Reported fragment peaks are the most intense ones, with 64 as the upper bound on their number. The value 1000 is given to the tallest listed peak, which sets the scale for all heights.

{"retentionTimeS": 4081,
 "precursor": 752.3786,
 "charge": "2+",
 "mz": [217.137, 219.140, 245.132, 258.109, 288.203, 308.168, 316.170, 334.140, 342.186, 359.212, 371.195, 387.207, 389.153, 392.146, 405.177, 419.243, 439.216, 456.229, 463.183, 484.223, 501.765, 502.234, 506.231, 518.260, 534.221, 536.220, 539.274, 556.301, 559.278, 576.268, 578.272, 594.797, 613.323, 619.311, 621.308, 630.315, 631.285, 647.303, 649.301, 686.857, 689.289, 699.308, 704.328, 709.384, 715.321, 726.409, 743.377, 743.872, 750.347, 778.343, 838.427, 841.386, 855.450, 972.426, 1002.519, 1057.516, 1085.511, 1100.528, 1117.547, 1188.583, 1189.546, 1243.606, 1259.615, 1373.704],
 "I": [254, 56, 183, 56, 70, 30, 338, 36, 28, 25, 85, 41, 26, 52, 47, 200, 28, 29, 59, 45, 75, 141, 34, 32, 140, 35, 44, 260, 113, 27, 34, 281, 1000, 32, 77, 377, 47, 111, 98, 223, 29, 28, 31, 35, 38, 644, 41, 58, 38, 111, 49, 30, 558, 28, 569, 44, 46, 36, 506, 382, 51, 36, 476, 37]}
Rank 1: MLAADFEIGHMLR
Probability correct: 0.99
Monoisotopic mass: 1502.7374 Da
Matched intensity: 89%
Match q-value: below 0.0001
Ions assigned: y2 (288.203); y3 (419.243); y4 (556.301); y5 (613.323); y6 (726.409); y7 (855.450); y8 (1002.519); y8++ (501.765); y9 (1117.547); y9++ (559.278); y10 (1188.583); y10++ (594.797); y11 (1259.615); y11++ (630.315); y12++ (686.857); b2 (245.132); b3 (316.170); b4 (387.207); b5 (502.234); b6 (649.301); b7 (778.343); b10 (1085.511); y4-NH3 (539.274); y6-NH3 (709.384); y7-NH3 (838.427); y9-NH3 (1100.528); y11-H2O++ (621.308); b5-H2O (484.223); b6-H2O (631.285); a2 (217.137); a4 (359.212); a7 (750.347); a10 (1057.516); parent-H2O++ (743.377); internal AAD (258.109); internal ADF (334.140); internal LAAD (371.195); internal DFE (392.146); internal AADF (405.177); internal ADFE (463.183); parent-H2O++ isotope (743.872)

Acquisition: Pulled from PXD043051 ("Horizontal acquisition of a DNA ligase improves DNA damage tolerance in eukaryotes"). The sample was obtained from Adineta vaga. The sample: material: whole animal soluble protein extract. Enzyme used for proteolysis: trypsin. Spectra from timsTOF Pro.